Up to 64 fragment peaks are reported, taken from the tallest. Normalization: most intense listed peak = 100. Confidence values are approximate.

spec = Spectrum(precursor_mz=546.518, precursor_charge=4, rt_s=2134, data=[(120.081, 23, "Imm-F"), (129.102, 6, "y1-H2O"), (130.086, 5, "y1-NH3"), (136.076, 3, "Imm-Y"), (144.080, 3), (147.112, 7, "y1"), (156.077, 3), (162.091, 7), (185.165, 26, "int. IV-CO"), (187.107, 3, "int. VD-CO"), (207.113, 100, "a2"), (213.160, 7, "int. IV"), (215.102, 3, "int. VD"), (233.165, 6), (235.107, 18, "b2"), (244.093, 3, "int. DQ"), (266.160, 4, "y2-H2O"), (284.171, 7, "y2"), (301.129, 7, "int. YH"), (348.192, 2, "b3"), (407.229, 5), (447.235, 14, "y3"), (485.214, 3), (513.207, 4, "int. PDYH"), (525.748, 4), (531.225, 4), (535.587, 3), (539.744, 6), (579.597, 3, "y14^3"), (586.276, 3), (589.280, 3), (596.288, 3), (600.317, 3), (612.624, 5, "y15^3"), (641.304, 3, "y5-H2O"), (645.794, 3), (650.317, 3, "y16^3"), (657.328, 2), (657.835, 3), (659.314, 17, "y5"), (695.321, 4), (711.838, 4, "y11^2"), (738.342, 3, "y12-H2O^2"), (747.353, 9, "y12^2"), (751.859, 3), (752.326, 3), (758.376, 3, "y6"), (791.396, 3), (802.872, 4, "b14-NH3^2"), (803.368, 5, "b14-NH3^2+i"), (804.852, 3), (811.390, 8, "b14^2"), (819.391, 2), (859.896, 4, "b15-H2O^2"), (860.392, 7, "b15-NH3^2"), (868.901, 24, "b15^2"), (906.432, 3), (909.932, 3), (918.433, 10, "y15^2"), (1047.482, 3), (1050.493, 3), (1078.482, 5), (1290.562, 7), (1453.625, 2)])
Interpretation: SFIVDQANRPHC(+57.02)VPDYHK
Confidence: 99%
Mods: carbamidomethylation on C12; Formula: C96H143N29O28S; Bond coverage: 11 of 17; Observed mass: 2182.043 Da

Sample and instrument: Source species: Homo sapiens. Sample conditions: material: L-PRF conditioned medium; extract: conditioned medium, 3 kDa ultrafiltration. Protease: trypsin. Mass spectrometer: LTQ Orbitrap Elite. Fragmentation method: HCD.